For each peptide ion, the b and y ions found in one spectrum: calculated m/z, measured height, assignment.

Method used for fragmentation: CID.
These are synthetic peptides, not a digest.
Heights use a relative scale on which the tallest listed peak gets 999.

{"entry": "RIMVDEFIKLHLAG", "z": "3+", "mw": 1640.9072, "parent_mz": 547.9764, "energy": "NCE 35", "data": {"250.6543": [10, "b4++"],"260.1605": [20, "y3"],"376.2449": [30, "y7++"],"397.2194": [20, "y4"],"401.2329": [30, "b3"],"446.2233": [50, "b7++"],"449.7791": [70, "y8++"],"500.3014": [60, "b4"],"502.7653": [30, "b8++"],"510.3035": [180, "y5"],"514.3004": [170, "y9++"],"566.8128": [10, "b9++"],"615.3283": [150, "b5"],"623.3549": [40, "b10++"],"638.3984": [80, "y6"],"691.8843": [999, "b11++"],"743.4103": [20, "y13++"],"744.3709": [170, "b6"],"748.4263": [200, "b12++"],"751.4825": [60, "y7"],"891.4393": [130, "b7"],"898.5509": [20, "y8"],"1004.5234": [40, "b8"]}}

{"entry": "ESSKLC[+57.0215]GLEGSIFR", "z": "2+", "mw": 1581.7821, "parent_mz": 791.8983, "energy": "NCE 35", "data": {"322.1874": [64, "y2"],"432.2089": [32, "b4"],"435.2714": [32, "y3"],"522.3035": [64, "y4"],"545.2930": [129, "b5"],"579.3250": [387, "y5"],"640.3450": [193, "y11++"],"683.8610": [322, "y12++"],"705.3236": [97, "b6"],"708.3675": [322, "y6"],"727.3770": [258, "y13++"],"821.4516": [97, "y7"],"875.4291": [64, "b8"],"878.4730": [580, "y8"],"1004.4717": [97, "b9"],"1038.5037": [999, "y9"],"1151.5878": [644, "y10"]}}

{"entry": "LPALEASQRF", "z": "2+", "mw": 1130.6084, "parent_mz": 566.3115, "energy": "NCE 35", "data": {"166.0863": [30, "y1"],"211.1441": [70, "b2"],"282.1812": [190, "b3"],"322.1874": [50, "y2"],"395.2653": [120, "b4"],"425.7245": [20, "y7++"],"450.2459": [60, "y3"],"461.2431": [30, "y8++"],"483.7720": [410, "b9++"],"509.7694": [999, "y9++"],"524.3079": [150, "b5"],"537.2780": [250, "y4"],"595.3450": [70, "b6"],"608.3151": [390, "y5"],"682.3770": [20, "b7"],"737.3577": [460, "y6"],"810.4356": [20, "b8"],"850.4418": [220, "y7"],"921.4789": [240, "y8"],"966.5367": [40, "b9"],"1018.5316": [40, "y9"]}}

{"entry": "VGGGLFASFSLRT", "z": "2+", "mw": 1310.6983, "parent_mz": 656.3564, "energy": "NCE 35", "data": {"271.1401": [20, "b4"],"276.1666": [100, "y2"],"384.2242": [170, "b5"],"389.2507": [110, "y3"],"464.7480": [10, "y8++"],"476.2827": [260, "y4"],"521.2900": [20, "y9++"],"531.2925": [250, "b6"],"549.8007": [20, "y10++"],"578.3115": [30, "y11++"],"596.8273": [919, "b12++"],"602.3297": [180, "b7"],"606.8222": [70, "y12++"],"623.3511": [250, "y5"],"689.3617": [30, "b8"],"710.3832": [629, "y6"],"781.4203": [779, "y7"],"836.4301": [70, "b9"],"923.4622": [110, "b10"],"928.4887": [999, "y8"],"1036.5463": [60, "b11"],"1041.5728": [60, "y9"],"1098.5942": [20, "y10"],"1155.6157": [30, "y11"],"1192.6473": [10, "b12"],"1212.6372": [30, "y12"]}}

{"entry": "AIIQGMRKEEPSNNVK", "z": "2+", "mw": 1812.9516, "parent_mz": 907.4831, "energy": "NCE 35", "data": {"298.2125": [10, "b3"],"360.2242": [20, "y3"],"426.2711": [10, "b4"],"474.2671": [20, "y4"],"483.2926": [10, "b5"],"561.2991": [20, "y5"],"578.8108": [20, "b10++"],"600.8202": [10, "y10++"],"614.3331": [10, "b6"],"658.3519": [549, "y6"],"666.3405": [20, "y11++"],"670.8532": [20, "b12++"],"694.8512": [40, "y12++"],"727.8746": [40, "b13++"],"758.8805": [50, "y13++"],"770.4341": [190, "b7"],"784.8961": [220, "b14++"],"787.3945": [180, "y7"],"815.4225": [130, "y14++"],"834.4303": [390, "b15++"],"871.9645": [20, "y15++"],"898.5291": [400, "b8"],"916.4371": [30, "y8"],"1027.5717": [340, "b9"],"1044.5320": [60, "y9"],"1156.6143": [999, "b10"],"1200.6332": [40, "y10"],"1253.6671": [30, "b11"],"1340.6991": [30, "b12"],"1388.6951": [70, "y12"],"1454.7421": [70, "b13"],"1516.7537": [20, "y13"]}}